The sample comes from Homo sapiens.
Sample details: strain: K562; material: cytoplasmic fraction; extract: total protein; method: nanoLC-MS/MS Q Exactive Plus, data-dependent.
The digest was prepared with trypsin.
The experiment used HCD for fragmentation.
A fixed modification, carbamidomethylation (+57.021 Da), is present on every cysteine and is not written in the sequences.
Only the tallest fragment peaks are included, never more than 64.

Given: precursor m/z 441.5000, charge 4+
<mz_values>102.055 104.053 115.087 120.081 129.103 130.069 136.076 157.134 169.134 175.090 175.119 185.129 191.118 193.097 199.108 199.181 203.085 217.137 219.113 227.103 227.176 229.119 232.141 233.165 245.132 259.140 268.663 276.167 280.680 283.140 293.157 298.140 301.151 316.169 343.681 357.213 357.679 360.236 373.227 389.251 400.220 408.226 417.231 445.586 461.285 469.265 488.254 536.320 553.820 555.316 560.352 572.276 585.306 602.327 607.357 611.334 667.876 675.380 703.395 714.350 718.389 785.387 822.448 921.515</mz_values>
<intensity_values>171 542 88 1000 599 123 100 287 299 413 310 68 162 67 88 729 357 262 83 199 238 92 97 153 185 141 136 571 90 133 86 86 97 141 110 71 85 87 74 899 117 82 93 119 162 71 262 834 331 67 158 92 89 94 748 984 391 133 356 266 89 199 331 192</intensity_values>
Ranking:
#1 ILMAIN(deam)GKVFDVTKGR, 0.90
Chemical formula: C79H135N21O22S
Monoisotopic mass: 1761.9811 Da
Error: -5.8 ppm
Backbone bonds with an ion: 13 of 15
Source protein: Membrane-associated progesterone receptor component 1 (PGRMC1, O00264)
Position in protein: 89-104
Stretches of unproven order: G7-K8
Peak annotations: 175.119: y1; 232.141: y2; 360.236: y3; 461.285: y4; 560.352: y5; 280.680: y5^2; 675.380: y6; 822.448: y7; 921.515: y8; 553.820: y10^2; 611.334: y11^2; 667.876: y12^2; 445.586: y12^3; 703.395: y13^2; 469.265: y13^3; 227.176: b2; 602.327: b11^2; 199.181: a2; 157.134: int. AI-CO; 175.090: int. MA-CO; 185.129: int. AI; 203.085: int. MA; 217.137: int. LM-CO; 229.119: int. IN(deam); 245.132: int. LM; 301.151: int. N(deam)GK; 316.169: int. LMA; 400.220: int. N(deam)GKV; 104.053: M immonium; 120.081: F immonium
Likely also present: MKIDPEAFITR, 3+, precursor 440.90. Ions: 276.167: y2; 373.227: b3; 389.251: y3; 488.254: b4; 536.320: y4; 585.306: b5; 607.357: y5; 714.350: b6; 785.387: b7